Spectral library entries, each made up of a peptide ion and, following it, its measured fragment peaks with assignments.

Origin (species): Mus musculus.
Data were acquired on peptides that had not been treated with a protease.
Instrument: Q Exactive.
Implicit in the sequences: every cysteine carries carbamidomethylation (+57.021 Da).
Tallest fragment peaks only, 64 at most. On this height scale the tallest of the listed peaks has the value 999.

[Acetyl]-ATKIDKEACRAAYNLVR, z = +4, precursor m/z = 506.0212
'102.055': 44 immonium E
'104.053': 28
'110.071': 65
'114.055': 48 b1
'116.070': 34
'120.081': 177
'129.102': 393
'136.075': 174 immonium Y
'143.117': 17
'145.097': 19
'157.133': 23
'159.091': 20
'171.112': 17
'173.092': 30
'173.128': 26
'175.119': 61 y1
'201.123': 48
'230.149': 55 internal-TK
'259.121': 18
'274.186': 40 y2
'325.184': 17 b3-H2O
'387.271': 37 y3
'456.276': 18 b4
'501.318': 44 y4
'553.292': 17 b5-H2O
'571.309': 35 b5
'586.344': 17
'616.358': 27
'639.341': 17
'664.369': 24 y5
'672.897': 18
'673.381': 18
'684.891': 37
'701.368': 20
'726.877': 19
'734.425': 19
'780.408': 17
'810.428': 27 b7-H2O
'884.539': 26
'945.990': 23 y16-NH3 2+
'1009.543': 104
'1031.592': 28
'1122.579': 102 y9
'1193.618': 426 y10
'1270.690': 21
'1298.713': 25
'1305.628': 51 y11-NH3
'1322.660': 375 y11
'1346.716': 23
'1357.675': 35 b12
'1433.722': 24 y12-NH3
'1450.764': 145 y12
'1492.736': 35
'1565.785': 225 y13
'1634.789': 57 b14
'1661.843': 48 y14-NH3
'1678.856': 292 y14
'1790.923': 30
'1806.946': 193 y15
'1890.976': 55 y16-NH3
'1908.007': 373 y16
'1986.022': 70
'2003.038': 332
'2021.044': 999 precursor
Certainty: high

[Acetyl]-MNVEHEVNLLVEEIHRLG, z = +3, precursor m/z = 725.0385
'101.070': 46
'102.055': 93 immonium E
'110.071': 267 immonium H
'113.060': 41
'120.081': 342
'129.102': 376
'133.043': 31
'136.076': 161
'143.118': 30
'146.063': 80 a1
'157.134': 43
'159.091': 46
'173.128': 25
'174.058': 133 b1
'185.165': 58 internal-LV-CO
'186.124': 54
'197.128': 30
'201.123': 74 internal-VE-CO
'207.114': 87
'213.160': 41 internal-LV
'215.139': 44
'229.118': 73 internal-VE
'241.645': 39 y4 2+
'267.109': 35 internal-EH
'288.102': 164 b2
'298.187': 48 y5 2+
'345.225': 146 y3
'359.173': 48 a3
'387.168': 88 b3
'482.283': 322 y4
'533.305': 46 y9 2+
'595.370': 249 y5
'609.258': 69
'611.299': 37 b10 2+
'653.268': 53 b5
'706.386': 33
'707.218': 42
'719.367': 29 precursor-NH3 3+
'723.184': 25
'782.309': 141 b6
'817.420': 34
'822.377': 70
'835.440': 172 y7-H2O
'853.449': 962 y7
'864.475': 39
'877.488': 26
'881.372': 215 b7
'886.448': 25
'934.496': 33 y8-H2O
'935.481': 66 y8-NH3
'944.513': 32
'951.009': 39
'952.521': 899 y8
'995.421': 860 b8
'1000.543': 42 y17 2+
'1065.602': 224 y9
'1108.507': 999 b9
'1221.597': 200 b10
'1450.831': 39
'1530.830': 33
'1657.902': 219 y14
'1786.934': 114 y15
'1802.934': 48
'2173.141': 950
Certainty: high

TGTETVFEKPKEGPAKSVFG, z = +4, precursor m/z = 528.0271
'101.072': 78
'102.056': 192 immonium E
'110.072': 300
'120.081': 720 immonium F
'129.102': 999
'130.050': 62
'131.082': 194 a2
'136.076': 666
'143.118': 54
'159.077': 272 b2
'159.092': 103
'159.113': 62
'171.113': 51
'173.129': 150
'182.081': 77
'201.124': 132
'203.102': 108
'207.099': 63
'213.087': 67
'223.108': 189 y2
'226.155': 64
'231.097': 117
'235.144': 391
'240.134': 97
'263.139': 136
'281.124': 60
'371.156': 52 b4-H2O
'472.199': 51 b5-H2O
'524.277': 52
'565.312': 153
'600.319': 57
'612.341': 61
'664.014': 86
'664.373': 206
'762.412': 56 y8
'793.422': 580
'827.420': 63
'869.486': 112
'892.491': 56
'894.501': 52
'944.527': 55
'994.529': 195
'1046.045': 160
'1055.608': 354
'1116.604': 253 y11
'1227.650': 172
'1244.704': 115 y12
'1298.715': 165
'1373.734': 129 y13
'1397.772': 110
'1445.790': 126
'1467.808': 73
'1481.816': 104
'1520.806': 572 y14
'1564.864': 117
'1583.888': 141
'1619.886': 189 y15
'1654.856': 64
'1720.918': 299 y16
'1831.958': 174 y17-H2O
'1848.999': 120
'1951.030': 227 y18
'1970.014': 94
'2008.034': 296 y19
Certainty: high

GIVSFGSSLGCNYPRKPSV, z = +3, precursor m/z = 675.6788
'101.070': 89
'102.055': 102
'104.053': 52
'110.072': 242
'116.070': 46
'120.081': 469 immonium F
'129.102': 631
'130.050': 49
'133.043': 54 immonium C(cam)
'136.075': 289 immonium Y
'143.117': 344 a2
'147.076': 55
'159.091': 98
'159.112': 57
'171.113': 293 b2
'173.128': 72 internal-SL-CO
'179.048': 85
'182.081': 61
'185.091': 49 internal-PS
'185.165': 46
'187.107': 73 y2-H2O
'197.128': 49
'199.107': 46
'201.123': 61 internal-SL
'207.112': 75
'215.139': 52
'226.153': 40 internal-KP
'229.118': 41
'229.166': 48
'240.133': 47
'270.181': 86 b3
'292.130': 42 internal-SFG
'302.171': 84 y3
'371.239': 96
'449.310': 47
'451.229': 48
'485.255': 40
'659.336': 45
'667.349': 53
'683.423': 202 y6
'698.353': 47
'737.384': 41
'780.413': 42
'846.485': 49 y7
'870.413': 54
'929.451': 41
'956.387': 55
'960.523': 49 y8
'961.506': 49
'1120.545': 118 y9
'1177.580': 374 y10
'1290.669': 118 y11
'1349.702': 776
'1351.679': 657
'1377.683': 185 y12
'1464.723': 272 y13
'1503.727': 90 y14-H2O
'1521.740': 824 y14
'1668.804': 454 y15
'1737.836': 95 y16-H2O
'1755.841': 999 y16
'1854.920': 288 y17
'2025.074': 89
'2404.250': 598
Certainty: high